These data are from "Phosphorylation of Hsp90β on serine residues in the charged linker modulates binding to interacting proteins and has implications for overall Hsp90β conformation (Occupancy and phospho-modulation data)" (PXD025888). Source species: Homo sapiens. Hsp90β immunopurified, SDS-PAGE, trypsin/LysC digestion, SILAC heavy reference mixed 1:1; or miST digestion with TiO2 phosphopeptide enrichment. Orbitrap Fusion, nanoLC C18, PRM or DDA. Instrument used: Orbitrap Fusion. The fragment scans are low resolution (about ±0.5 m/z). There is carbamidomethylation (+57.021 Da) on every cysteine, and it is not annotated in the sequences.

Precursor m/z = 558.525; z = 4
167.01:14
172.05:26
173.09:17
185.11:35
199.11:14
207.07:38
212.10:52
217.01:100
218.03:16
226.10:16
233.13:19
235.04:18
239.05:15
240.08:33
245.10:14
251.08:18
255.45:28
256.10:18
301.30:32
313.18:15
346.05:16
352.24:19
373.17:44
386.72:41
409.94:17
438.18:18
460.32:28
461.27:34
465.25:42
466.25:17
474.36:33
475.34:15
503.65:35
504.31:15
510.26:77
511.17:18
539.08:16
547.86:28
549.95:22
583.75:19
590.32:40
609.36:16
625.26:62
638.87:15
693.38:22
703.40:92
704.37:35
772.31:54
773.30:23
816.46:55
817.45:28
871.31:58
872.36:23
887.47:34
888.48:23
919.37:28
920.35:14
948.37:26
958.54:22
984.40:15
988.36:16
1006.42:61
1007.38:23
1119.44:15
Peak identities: y1 185.11, y3 373.17, y4 510.26, y5 625.26, y5++ 313.18, y6 772.31, y6++ 386.72, y7 919.37, y8 1006.42, y9 1119.44, y14+++ 583.75, b2-H2O 239.05, b2-NH3 240.08, b3-H2O 352.24, b4-H2O 465.25, b8-NH3 948.37, b9-H2O++ 547.86, y16++ or y8-H2O 988.36, y4 isotope 511.17, y6 isotope 773.30, y7 isotope 920.35, y8 isotope 1007.38
Best candidate: QQILHSEEFLSFFDHSTR(+10) (confidence 99%)
Mods: a heavy SILAC label on R18
Monoisotopic mass: 2230.0682 Da
Matched intensity: 37%
Cleavages seen: 9 of 17
Protein's organism: Homo sapiens